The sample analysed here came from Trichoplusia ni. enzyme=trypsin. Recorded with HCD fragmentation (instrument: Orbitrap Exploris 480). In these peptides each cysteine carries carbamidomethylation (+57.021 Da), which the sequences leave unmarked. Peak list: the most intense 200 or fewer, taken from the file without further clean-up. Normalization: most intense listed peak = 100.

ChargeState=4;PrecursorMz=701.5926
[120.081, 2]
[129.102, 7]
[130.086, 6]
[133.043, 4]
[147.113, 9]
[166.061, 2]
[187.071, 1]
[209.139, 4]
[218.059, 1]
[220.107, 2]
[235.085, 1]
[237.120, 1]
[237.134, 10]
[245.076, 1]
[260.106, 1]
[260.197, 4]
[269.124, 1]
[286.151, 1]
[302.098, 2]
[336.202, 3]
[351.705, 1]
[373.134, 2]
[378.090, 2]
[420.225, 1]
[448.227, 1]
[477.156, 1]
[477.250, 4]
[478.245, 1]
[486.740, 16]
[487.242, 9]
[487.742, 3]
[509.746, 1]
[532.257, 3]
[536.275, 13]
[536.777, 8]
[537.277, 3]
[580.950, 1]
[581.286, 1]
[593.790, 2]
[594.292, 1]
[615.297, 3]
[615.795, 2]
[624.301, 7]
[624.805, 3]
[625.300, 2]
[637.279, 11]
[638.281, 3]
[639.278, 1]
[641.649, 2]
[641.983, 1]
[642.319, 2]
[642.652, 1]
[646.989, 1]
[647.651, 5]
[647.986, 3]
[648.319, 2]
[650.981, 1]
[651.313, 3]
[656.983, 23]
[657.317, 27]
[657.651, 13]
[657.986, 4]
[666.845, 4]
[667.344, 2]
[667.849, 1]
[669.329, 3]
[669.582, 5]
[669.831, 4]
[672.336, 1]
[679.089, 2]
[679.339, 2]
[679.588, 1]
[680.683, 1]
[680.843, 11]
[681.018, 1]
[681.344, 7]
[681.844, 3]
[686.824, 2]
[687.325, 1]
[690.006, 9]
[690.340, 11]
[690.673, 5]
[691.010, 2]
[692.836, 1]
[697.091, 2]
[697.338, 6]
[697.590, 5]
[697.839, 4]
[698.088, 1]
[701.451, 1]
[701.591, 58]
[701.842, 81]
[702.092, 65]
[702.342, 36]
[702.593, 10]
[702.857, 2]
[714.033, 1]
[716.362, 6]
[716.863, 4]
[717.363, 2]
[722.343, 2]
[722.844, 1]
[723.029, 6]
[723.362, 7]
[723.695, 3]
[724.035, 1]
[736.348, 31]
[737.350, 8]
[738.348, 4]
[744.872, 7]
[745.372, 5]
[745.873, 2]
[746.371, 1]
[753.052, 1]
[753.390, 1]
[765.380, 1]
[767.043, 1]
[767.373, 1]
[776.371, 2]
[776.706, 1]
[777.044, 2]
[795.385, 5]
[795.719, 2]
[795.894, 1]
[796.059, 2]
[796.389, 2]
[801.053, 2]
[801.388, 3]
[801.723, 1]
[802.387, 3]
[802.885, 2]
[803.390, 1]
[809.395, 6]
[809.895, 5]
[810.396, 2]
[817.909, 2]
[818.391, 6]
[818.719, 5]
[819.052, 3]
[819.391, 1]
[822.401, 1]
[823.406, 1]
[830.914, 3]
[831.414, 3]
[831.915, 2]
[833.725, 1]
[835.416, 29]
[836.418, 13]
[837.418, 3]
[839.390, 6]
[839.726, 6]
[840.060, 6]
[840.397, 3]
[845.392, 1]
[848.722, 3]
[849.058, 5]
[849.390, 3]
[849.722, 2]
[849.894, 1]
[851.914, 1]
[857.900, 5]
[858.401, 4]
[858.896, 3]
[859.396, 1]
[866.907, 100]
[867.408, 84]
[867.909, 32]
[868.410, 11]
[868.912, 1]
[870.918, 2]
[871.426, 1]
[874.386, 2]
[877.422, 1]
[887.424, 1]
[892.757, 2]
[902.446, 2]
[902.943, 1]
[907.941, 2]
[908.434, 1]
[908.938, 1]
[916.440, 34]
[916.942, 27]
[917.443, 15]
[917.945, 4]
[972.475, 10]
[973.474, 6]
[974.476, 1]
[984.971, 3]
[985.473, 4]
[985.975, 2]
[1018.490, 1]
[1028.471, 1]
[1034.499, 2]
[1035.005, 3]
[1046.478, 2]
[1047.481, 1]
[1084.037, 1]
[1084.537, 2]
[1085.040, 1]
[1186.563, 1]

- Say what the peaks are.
  147.113 [y1 +K], 260.197 [y2 +L], 420.225 [y3 +C], 477.250 [y4 +G], 637.279 [y5 +C], 736.348 [y6 +V], 835.416 [y7 +V], 972.475 [y8 +H], 486.740 [y8 2+], 536.275 [y9 2+ +V], 1186.563 [y10 +D], 593.790 [y10 2+], 686.824 [y12 2+ +GE], 722.343 [y13 2+ +A], 822.401 [y15 2+ +SL], 870.918 [y16 2+ +P], 580.950 [y16 3+], 669.329 [y24 4+], 286.151 [b2 +ER], 351.705 [b5 2+ +FLR], 532.257 [b9 2+], 624.301 [b11 2+ +PS], 680.843 [b12 2+ +L], 716.362 [b13 2+ +A], 744.872 [b14 2+ +G], 809.395 [b15 2+ +E], 866.907 [b16 2+ +D], 916.440 [b17 2+ +V], 984.971 [b18 2+ +H], 656.983 [b18 3+], 1034.499 [b19 2+ +V], 690.006 [b19 3+], 1084.037 [b20 2+ +V], 723.029 [b20 3+], 776.371 [b21 3+ +C], 795.385 [b22 3+ +G], 848.722 [b23 3+ +C], 129.102 [y1-H2O], 130.086 [y1-NH3], 818.391 [y7-NH3], 269.124 [b2-NH3], 1046.478 [b9-NH3], 615.297 [b11-H2O 2+], 672.336 [b12-NH3 2+], 857.900 [b16-H2O 2+], 697.091 [prec-H2O 4+], 697.338 [prec-NH3 4+], 701.591 [prec 4+], 187.071 [int. GE], 209.139 [int. VH-CO], 218.059 [int. GC], 237.134 [int. VH], 245.076 [int. ED], 260.106 [int. VC], 302.098 [int. GED], 336.202 [int. VHV], 373.134 [int. AGED], 378.090 [int. CGC], 477.156 [int. VCGC], 487.242 [int. LRGC], 120.081 [Imm-F], 133.043 [Imm-C(cam)], 536.777 [y9 2+ isotope], 537.277 [y9 2+ 2nd isotope], 581.286 [y16 3+ isotope], 594.292 [y10 2+ isotope], 615.795 [b11-H2O 2+ isotope], 624.805 [b11 2+ isotope], 638.281 [y5 isotope], 657.317 [b18 3+ isotope], 657.651 [b18 3+ 2nd isotope], 657.986 [b18 3+ 3rd isotope], 669.582 [y24 4+ isotope], 669.831 [y24 4+ 2nd isotope], 681.344 [b12 2+ isotope], 681.844 [b12 2+ 2nd isotope], 687.325 [y12 2+ isotope], 690.340 [b19 3+ isotope], 690.673 [b19 3+ 2nd isotope], 691.010 [b19 3+ 3rd isotope], 697.590 [prec-NH3 4+ isotope], 697.839 [prec-NH3 4+ 2nd isotope], 698.088 [prec-NH3 4+ 3rd isotope], 701.842 [prec 4+ isotope], 702.092 [prec 4+ 2nd isotope], 702.342 [prec 4+ 3rd isotope], 716.863 [b13 2+ isotope], 717.363 [b13 2+ 2nd isotope], 722.844 [y13 2+ isotope], 723.362 [b20 3+ isotope], 723.695 [b20 3+ 2nd isotope], 724.035 [b20 3+ 3rd isotope], 737.350 [y6 isotope], 738.348 [y6 2nd isotope], 745.372 [b14 2+ isotope], 745.873 [b14 2+ 2nd isotope], 746.371 [b14 2+ 3rd isotope], 776.706 [b21 3+ isotope], 777.044 [b21 3+ 2nd isotope], 795.719 [b22 3+ isotope], 796.059 [b22 3+ 2nd isotope], 796.389 [b22 3+ 3rd isotope], 809.895 [b15 2+ isotope], 810.396 [b15 2+ 2nd isotope], 819.391 [y7-NH3 isotope], 836.418 [y7 isotope], 837.418 [y7 2nd isotope], 849.058 [b23 3+ isotope], 849.390 [b23 3+ 2nd isotope], 849.722 [b23 3+ 3rd isotope], 858.401 [b16-H2O 2+ isotope], 858.896 [b16-H2O 2+ 2nd isotope], 859.396 [b16-H2O 2+ 3rd isotope], 867.408 [b16 2+ isotope], 867.909 [b16 2+ 2nd isotope], 868.410 [b16 2+ 3rd isotope], 871.426 [y16 2+ isotope], 916.942 [b17 2+ isotope], 917.443 [b17 2+ 2nd isotope], 917.945 [b17 2+ 3rd isotope], 973.474 [y8 isotope], 974.476 [y8 2nd isotope], 985.473 [b18 2+ isotope], 985.975 [b18 2+ 2nd isotope], 1035.005 [b19 2+ isotope], 1047.481 [b9-NH3 isotope], 1084.537 [b20 2+ isotope], 1085.040 [b20 2+ 2nd isotope]

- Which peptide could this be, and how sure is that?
  ERFLRGCGSPSLAGEDVHVVCGCLK
Reliability: high